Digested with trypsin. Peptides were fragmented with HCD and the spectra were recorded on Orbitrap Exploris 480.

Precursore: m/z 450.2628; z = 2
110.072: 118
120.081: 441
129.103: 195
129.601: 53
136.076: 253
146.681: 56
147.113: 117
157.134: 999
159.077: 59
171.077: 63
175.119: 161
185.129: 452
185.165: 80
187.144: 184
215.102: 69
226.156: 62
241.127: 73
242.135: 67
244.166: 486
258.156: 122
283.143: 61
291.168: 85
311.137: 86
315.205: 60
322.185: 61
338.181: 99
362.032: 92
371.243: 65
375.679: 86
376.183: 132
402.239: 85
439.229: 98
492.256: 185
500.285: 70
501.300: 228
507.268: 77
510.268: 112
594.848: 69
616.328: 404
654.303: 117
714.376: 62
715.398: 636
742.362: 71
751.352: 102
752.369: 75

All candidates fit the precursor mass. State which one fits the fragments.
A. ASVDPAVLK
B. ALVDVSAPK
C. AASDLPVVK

Option B.

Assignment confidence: very strong
Ion assignments: {"129.103": "y1-H2O", "147.113": "y1", "157.134": "a2", "159.077": "int(SA)", "185.129": "b2", "215.102": "int(VD)", "226.156": "y2-H2O", "244.166": "y2", "315.205": "y3", "402.239": "y4", "501.300": "y5", "616.328": "y6", "715.398": "y7"}